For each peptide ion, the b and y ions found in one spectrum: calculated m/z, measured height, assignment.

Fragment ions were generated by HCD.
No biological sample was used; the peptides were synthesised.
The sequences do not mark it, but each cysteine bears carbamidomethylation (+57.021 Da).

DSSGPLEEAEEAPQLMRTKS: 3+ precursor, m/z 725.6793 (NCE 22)
106.050; 4 y1 | 203.066; 33 b2 | 290.098; 3 b3 | 335.193; 1 y3 | 347.120; 13 b4 | 480.768; 12 y8^2+ |
491.294; 2 y4 | 516.287; 5 y9^2+ | 557.257; 5 b6 | 580.808; 3 y10^2+ | 622.334; 2 y5 | 645.330; 10 y11^2+ |
680.848; 16 y12^2+ | 686.299; 6 b7 | 745.369; 48 y13^2+ | 809.891; 43 y14^2+ | 866.433; 13 y15^2+ | 914.959; 100 y16^2+ |
943.470; 72 y17^2+ | 960.530; 5 y8 | 986.986; 73 y18^2+ | 1035.494; 2 b19^2+

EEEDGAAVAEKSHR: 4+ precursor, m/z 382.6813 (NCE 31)
175.119; 18 y1 | 243.133; 1 y6^3+ | 259.092; 6 b2 | 264.156; 14 y4^2+ | 276.156; 4 y7^3+ | 312.178; 7 y2 |
328.677; 10 y5^2+ | 364.196; 100 y6^2+ | 388.135; 3 b3 | 399.210; 34 y3 | 413.730; 46 y7^2+ | 449.249; 35 y8^2+ |
484.767; 5 y9^2+ | 503.162; 2 b4 | 513.278; 5 y10^2+ | 527.305; 32 y4 | 560.183; 6 b5 | 570.791; 1 y11^2+ |
631.221; 4 b6 | 656.347; 18 y5 | 702.258; 1 b7 | 727.385; 25 y6 | 826.453; 1 y7

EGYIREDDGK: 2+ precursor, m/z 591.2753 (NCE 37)
147.113; 27 y1 | 187.071; 9 b2 | 204.134; 100 y2 | 319.161; 25 y3 | 350.135; 12 b3 | 416.712; 1 y7^2+ |
434.188; 4 y4 | 498.243; 4 y8^2+ | 526.754; 12 y9^2+ | 563.231; 5 y5 | 619.320; 7 b5 | 719.332; 11 y6 |
748.362; 4 b6 | 832.416; 13 y7 | 863.389; 30 b7 | 978.416; 60 b8 | 995.479; 6 y8 | 1035.438; 18 b9 |
1052.501; 9 y9

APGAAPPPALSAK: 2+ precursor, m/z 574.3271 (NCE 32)
147.113; 3 y1 | 169.097; 9 b2 | 218.150; 2 y2 | 226.119; 33 b3 | 297.156; 48 b4 | 305.182; 3 y3 |
342.208; 2 y7^2+ | 368.193; 25 b5 | 390.734; 13 y8^2+ | 418.266; 1 y4 | 465.246; 1 b6 | 538.809; 12 y12^2+ |
586.356; 7 y6 | 683.409; 22 y7 | 780.461; 100 y8 | 851.499; 18 y9 | 922.536; 4 y10 | 979.557; 13 y11

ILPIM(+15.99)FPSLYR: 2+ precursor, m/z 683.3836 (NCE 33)
175.119; 6 y1 | 227.175; 11 b2 | 324.228; 3 b3 | 338.182; 2 y2 | 465.231; 4 y7^2+ | 521.773; 7 y8^2+ |
538.298; 24 y4 | 570.299; 100 y9^2+ | 626.842; 9 y10^2+ | 635.351; 48 y5 | 782.420; 38 y6 | 929.455; 46 y7 |
1042.539; 8 y8 | 1139.592; 23 y9

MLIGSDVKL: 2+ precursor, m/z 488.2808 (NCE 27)
132.102; 2 y1 | 245.132; 58 b2 | 260.197; 11 y2 | 358.216; 6 b3 | 359.265; 9 y3 | 366.219; 8 y7^2+ |
422.761; 2 y8^2+ | 474.292; 2 y4 | 561.324; 5 y5 | 617.296; 2 b6 | 618.346; 51 y6 | 716.365; 2 b7 |
731.430; 100 y7 | 844.514; 20 y8

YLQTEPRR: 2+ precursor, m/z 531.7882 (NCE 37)
175.119; 100 y1 | 277.155; 44 b2 | 279.161; 3 y4^2+ | 329.685; 11 y5^2+ | 393.714; 68 y6^2+ | 405.213; 19 b3 |
428.273; 97 y3 | 444.732; 1 b7^2+ | 450.257; 94 y7^2+ | 506.261; 8 b4 | 557.315; 13 y4 | 635.304; 6 b5 |
658.363; 46 y5 | 786.422; 47 y6 | 888.457; 18 b7 | 899.506; 10 y7